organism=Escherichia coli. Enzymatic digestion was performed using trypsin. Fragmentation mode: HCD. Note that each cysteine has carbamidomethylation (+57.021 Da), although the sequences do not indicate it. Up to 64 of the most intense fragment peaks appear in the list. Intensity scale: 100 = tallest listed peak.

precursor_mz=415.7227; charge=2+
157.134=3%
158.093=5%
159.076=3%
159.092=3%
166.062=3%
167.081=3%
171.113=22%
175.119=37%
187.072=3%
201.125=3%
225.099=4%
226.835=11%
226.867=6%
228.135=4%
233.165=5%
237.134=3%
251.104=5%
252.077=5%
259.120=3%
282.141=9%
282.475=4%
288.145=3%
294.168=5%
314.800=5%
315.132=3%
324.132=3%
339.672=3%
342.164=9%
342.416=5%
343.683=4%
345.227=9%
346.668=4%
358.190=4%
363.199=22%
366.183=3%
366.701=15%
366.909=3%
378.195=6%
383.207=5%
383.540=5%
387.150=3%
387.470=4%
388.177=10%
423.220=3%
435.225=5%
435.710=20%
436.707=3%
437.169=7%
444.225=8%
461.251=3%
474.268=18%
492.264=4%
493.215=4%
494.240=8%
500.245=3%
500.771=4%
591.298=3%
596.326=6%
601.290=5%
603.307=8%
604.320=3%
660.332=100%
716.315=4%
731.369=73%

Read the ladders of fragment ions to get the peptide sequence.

The precursor has m/z 415.7227 and charge 2+, which gives a neutral mass of 829.431 Da.

y series read C-terminus first; origin at water plus a proton (19.018):
y1 175.119: +156.101 = R
y3 345.227: +170.108 = a gap (could be A + V, or G + L/I, in either order)
y4 474.268: +129.041 = E
y5 603.307: +129.039 = E
y6 660.332: +57.025 = G
y7 731.369: +71.037 = A
MH+ - last y ion: 99.07 = V

b ladder from the N-terminus, baseline proton = 1.007:
b2 171.113: +170.106 = a gap (could be A + V, or G + L/I, in either order)
b3 228.135: +57.022 = G

Partial sequence: VAGEE[170.108 Da]R.

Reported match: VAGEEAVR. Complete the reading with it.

AV accounts for the 170.108 gap (calc. 170.106).
Total: 829.429 Da calculated, 829.431 Da from the precursor.

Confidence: 0.99
Peak identities:
y1	175.119
y3	345.227
y4	474.268
y5	603.307
y6	660.332
y7	731.369
b2	171.113
b3	228.135
y1-NH3	158.093
GE-CO internal	159.076
GE internal	187.072
AGEE internal	387.150